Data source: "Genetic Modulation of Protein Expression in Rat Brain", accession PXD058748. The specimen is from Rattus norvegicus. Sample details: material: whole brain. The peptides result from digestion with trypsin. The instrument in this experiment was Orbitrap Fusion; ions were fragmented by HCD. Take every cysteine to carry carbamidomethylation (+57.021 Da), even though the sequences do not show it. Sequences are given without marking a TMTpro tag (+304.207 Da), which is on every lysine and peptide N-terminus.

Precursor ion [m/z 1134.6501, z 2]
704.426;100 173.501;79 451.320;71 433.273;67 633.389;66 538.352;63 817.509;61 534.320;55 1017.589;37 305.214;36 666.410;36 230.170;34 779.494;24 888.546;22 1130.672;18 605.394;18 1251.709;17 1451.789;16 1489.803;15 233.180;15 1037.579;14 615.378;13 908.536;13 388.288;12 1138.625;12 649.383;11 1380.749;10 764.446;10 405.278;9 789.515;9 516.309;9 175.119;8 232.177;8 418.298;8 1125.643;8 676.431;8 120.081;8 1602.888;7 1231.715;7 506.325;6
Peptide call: QTVAIAELTEELQSK
How sure: high, 99%
PTMs: only the fixed ones; Formula: C87[13C]14H172N20[15N]4O33; Calculated monoisotopic mass: 2267.2870 Da; Share of listed intensity explained: 83%; Cleavages seen: 14 of 14; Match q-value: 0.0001; Protein match: cGMP-dependent protein kinase 2 (Prkg2, Q64595); Protein's organism: Rattus norvegicus; Residues the ladder does not order: none
Interpreted peaks: 451.32 is y1 | 538.35 is y2 | 666.41 is y3 | 779.49 is y4 | 908.54 is y5 | 1037.58 is y6 | 1138.63 is y7 | 1251.71 is y8 | 1380.75 is y9 | 1451.79 is y10 | 433.27 is b1 | 534.32 is b2 | 633.39 is b3 | 704.43 is b4 | 817.51 is b5 | 888.55 is b6 | 1017.59 is b7 | 1130.67 is b8 | 1231.72 is b9 | 1489.80 is b11 | 1602.89 is b12 | 649.38 is y3-NH3 | 516.31 is b2-H2O | 615.38 is b3-H2O | 405.28 is a1 | 506.33 is a2 | 605.39 is a3 | 676.43 is a4 | 789.52 is a5 | 1125.64 is precursor-H2O(2+) | 305.21 is intact tag